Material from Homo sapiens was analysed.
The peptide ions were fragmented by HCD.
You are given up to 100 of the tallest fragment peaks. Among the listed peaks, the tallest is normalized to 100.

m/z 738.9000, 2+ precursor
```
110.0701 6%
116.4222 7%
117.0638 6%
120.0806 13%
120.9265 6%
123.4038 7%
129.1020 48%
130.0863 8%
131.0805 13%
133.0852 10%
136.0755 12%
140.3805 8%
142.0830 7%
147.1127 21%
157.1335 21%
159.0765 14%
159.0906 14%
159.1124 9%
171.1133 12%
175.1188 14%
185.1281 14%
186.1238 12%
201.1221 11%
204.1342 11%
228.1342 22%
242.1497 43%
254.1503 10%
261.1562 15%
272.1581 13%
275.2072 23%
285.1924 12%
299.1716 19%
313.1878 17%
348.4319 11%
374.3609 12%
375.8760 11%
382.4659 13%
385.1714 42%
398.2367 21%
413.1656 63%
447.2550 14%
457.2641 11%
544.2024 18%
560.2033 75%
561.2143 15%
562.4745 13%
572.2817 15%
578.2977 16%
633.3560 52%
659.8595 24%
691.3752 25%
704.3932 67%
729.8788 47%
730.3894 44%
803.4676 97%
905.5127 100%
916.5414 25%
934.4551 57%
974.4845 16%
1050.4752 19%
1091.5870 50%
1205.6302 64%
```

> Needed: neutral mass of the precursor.
First m/z − 1.00728, then × 2: 1475.785 Da.

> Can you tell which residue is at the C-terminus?
That is lysine (K).

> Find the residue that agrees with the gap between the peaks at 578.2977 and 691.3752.
They sit 113.0775 apart, and that matches leucine or isoleucine (L/I) (residue mass 113.0841).

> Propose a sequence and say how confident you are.
SAINWTLIMGDKK, probability 99%

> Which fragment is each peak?
147.1127 → y1
275.2072 → y2
447.2550 → y4
578.2977 → y5
691.3752 → y6
905.5127 → y8
1091.5870 → y9
1205.6302 → y10
659.8595 → y11^2
159.0765 → b2
272.1581 → b3
572.2817 → b5
129.1020 → y1-H2O
130.0863 → y1-NH3
254.1503 → b3-H2O
131.0805 → a2
730.3894 → prec-NH3^2
299.1716 → int. AIN
159.0906 → immonium W

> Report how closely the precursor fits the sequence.
The computed m/z is 738.8976; the error is therefore +3.3 ppm.

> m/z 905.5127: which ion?
m/z 905.5127 corresponds to y8, i.e. the last 8 residues (TLIMGDKK), charge 1+.